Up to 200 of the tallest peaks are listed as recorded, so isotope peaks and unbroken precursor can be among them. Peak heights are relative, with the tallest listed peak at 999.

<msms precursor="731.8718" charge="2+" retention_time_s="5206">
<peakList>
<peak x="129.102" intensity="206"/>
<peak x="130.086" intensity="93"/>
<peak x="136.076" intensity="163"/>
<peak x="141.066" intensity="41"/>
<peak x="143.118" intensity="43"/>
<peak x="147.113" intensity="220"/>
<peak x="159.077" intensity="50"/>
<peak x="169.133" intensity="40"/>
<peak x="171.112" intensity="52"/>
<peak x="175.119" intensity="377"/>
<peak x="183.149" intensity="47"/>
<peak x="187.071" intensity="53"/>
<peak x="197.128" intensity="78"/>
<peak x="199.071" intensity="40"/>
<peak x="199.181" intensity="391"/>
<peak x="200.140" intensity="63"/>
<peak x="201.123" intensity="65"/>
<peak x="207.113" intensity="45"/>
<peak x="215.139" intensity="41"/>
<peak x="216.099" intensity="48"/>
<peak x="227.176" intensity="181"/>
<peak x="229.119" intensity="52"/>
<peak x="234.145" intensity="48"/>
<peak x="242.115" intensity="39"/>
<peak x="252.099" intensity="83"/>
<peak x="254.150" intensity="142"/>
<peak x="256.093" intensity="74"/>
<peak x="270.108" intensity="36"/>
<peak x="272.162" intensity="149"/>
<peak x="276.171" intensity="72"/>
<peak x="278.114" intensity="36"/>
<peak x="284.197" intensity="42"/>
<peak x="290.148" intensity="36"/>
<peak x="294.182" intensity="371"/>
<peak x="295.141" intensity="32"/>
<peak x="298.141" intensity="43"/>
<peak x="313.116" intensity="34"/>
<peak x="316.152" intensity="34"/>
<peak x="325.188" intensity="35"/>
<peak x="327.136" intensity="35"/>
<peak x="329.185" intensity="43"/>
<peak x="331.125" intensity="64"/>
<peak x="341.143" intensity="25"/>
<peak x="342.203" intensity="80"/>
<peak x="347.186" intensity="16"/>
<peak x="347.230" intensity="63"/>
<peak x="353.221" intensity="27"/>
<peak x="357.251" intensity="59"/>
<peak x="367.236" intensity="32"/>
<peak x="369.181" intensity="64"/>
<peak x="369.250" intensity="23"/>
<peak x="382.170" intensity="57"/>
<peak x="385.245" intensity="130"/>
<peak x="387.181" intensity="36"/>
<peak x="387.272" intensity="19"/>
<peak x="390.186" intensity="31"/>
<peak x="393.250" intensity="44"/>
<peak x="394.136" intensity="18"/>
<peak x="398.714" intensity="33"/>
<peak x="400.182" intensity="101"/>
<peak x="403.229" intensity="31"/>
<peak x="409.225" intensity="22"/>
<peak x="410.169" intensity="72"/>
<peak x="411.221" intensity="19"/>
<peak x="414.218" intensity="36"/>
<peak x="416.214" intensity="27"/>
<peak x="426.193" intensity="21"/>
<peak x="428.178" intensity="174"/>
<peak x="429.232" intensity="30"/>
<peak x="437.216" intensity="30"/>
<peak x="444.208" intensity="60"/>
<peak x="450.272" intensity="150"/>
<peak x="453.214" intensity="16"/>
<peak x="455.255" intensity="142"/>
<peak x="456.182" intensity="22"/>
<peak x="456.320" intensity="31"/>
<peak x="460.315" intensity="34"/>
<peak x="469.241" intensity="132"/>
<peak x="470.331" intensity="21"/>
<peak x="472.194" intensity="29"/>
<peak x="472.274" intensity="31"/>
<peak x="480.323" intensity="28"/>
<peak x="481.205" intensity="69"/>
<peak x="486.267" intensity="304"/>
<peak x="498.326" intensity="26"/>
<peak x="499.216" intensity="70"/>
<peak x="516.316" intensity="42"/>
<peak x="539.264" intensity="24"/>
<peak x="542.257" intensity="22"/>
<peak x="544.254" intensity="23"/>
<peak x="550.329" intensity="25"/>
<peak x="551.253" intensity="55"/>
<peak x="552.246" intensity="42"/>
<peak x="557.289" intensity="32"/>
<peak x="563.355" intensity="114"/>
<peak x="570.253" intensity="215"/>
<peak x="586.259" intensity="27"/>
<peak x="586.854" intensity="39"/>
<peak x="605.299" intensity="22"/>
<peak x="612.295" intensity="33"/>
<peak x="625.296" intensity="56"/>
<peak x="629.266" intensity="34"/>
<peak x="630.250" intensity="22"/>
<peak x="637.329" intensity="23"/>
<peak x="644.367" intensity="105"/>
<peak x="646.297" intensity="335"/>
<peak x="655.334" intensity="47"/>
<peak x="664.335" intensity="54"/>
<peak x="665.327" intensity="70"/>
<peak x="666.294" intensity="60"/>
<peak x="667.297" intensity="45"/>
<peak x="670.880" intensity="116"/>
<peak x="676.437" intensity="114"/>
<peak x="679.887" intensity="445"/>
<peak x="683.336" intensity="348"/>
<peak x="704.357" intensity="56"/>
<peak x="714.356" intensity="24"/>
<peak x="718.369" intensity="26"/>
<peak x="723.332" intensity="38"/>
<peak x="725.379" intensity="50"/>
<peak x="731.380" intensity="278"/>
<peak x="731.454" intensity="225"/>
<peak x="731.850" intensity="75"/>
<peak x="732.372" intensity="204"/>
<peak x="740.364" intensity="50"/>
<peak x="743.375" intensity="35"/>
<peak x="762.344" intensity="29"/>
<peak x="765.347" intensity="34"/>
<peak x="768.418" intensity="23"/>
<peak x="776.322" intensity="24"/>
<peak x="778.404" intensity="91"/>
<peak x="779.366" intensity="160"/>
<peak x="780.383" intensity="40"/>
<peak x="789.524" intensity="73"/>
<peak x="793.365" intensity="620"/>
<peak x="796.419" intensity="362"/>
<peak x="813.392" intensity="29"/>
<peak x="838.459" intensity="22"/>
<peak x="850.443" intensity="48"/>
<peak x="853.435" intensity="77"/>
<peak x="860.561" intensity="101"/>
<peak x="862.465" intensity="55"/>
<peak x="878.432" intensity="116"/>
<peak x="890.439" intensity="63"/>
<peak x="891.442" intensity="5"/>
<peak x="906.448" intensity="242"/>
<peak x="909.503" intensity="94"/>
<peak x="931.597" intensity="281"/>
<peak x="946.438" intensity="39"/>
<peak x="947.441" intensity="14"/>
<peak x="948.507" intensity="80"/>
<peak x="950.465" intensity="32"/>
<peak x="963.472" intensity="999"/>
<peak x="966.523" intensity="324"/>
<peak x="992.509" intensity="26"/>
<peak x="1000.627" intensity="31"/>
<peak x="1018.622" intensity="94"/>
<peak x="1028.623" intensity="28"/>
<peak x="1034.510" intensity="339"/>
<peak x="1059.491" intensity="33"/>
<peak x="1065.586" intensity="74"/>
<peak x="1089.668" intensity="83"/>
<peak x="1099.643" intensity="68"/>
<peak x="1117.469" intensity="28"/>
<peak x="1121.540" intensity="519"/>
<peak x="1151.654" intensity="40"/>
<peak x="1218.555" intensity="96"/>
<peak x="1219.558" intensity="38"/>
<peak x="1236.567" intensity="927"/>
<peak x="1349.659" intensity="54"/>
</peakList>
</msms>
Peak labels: 963.472 is y8, 1236.567 is y11, 793.365 is y6, 1121.540 is y10, 199.181 is a2, 175.119 is y1, 1034.510 is y9, 646.297 is y5, 486.267 is y4, 906.448 is y7, 227.176 is b2, 469.241 is y4-NH3, 1218.555 is y11-H2O, 342.203 is b3, 197.128 is int(PV), 201.123 is int(LD-CO), 331.125 is int(DSAG), 1349.659 is y12, 229.119 is int(LD), 171.112 is int(GL), 159.077 is int(SA), 216.099 is int(SAG), 298.141 is int(LDS-H2O), 143.118 is int(GL-CO), 329.185 is int(SAGL), 141.066 is int(SA-H2O), 169.133 is int(PV-CO), 946.438 is y8-NH3, 1219.558 is y11-H2O M+1, 290.148 is y2, 629.266 is y5-NH3, 316.152 is int(LDS), 557.289 is b6, 429.232 is b4, 411.221 is b4-H2O, 947.441 is y8-NH3 M+1
Best hit: LLDSAGLFC(cam)PVDR
Confidence: 99%
Also possible: n/a
Modified residues: carbamidomethylation on C9 | Elemental formula: C64H103N17O20S | Monoisotopic mass: 1461.7286 Da | Precursor error: +0.3 ppm | Bond coverage: 11 of 12 | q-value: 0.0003 | Precursor neutral mass: 1461.729 Da | Residues whose order the peaks leave open: P10-V11

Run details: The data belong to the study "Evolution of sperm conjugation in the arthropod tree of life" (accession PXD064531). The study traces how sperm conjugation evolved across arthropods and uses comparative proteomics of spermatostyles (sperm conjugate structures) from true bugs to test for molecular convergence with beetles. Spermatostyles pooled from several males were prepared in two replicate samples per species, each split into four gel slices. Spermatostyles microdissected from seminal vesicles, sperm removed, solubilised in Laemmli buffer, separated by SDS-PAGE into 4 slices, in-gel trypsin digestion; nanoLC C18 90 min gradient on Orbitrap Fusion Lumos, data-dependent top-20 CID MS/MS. Experimental condition: organism: Cuerna striata; material: spermatostyles (pooled from several males); extract: SDS-PAGE gel slice, in-gel tryptic digest; fraction: gel slice 4. Protease used: trypsin. Data were collected on Orbitrap Fusion Lumos.